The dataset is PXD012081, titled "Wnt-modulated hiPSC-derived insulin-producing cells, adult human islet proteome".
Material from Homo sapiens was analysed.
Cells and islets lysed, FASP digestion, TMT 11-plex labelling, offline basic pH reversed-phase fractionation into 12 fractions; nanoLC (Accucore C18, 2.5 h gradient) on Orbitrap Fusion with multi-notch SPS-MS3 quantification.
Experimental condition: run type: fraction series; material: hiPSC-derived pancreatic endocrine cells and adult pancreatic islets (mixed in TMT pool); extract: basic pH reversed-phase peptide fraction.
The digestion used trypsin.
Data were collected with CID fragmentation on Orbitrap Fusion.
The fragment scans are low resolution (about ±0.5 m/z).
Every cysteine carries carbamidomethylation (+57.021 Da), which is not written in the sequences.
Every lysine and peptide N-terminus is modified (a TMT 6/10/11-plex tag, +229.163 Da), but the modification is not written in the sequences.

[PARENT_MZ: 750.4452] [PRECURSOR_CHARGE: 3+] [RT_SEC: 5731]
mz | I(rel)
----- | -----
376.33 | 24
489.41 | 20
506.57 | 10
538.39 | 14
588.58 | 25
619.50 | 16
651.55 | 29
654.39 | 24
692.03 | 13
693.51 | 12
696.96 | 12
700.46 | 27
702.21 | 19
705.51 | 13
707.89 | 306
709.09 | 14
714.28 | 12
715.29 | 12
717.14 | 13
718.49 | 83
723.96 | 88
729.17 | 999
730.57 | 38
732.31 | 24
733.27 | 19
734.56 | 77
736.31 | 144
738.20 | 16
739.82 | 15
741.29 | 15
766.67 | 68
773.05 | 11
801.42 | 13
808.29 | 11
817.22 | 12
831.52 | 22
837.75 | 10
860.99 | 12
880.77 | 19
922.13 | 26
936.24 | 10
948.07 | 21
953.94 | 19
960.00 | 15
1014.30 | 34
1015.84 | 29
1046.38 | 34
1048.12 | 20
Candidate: ILM(+15.99)DKPEM(+15.99)NVVLK
Estimated confidence: high
Lower-ranked matches: none found
Calculated monoisotopic mass: 2248.3143 Da | Error: -0.3 ppm | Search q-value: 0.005 | Protein match: Puromycin-sensitive aminopeptidase (NPEPPS, P55786) | Protein positions: 559-571 | Protein's organism: Homo sapiens | Observed mass: 2248.314 Da
Fragment ions: y1 376.33, y3 588.58, b7²⁺ 651.55, b4-H2O 700.46, b4 718.49, y9²⁺ 766.67, b10²⁺ 831.52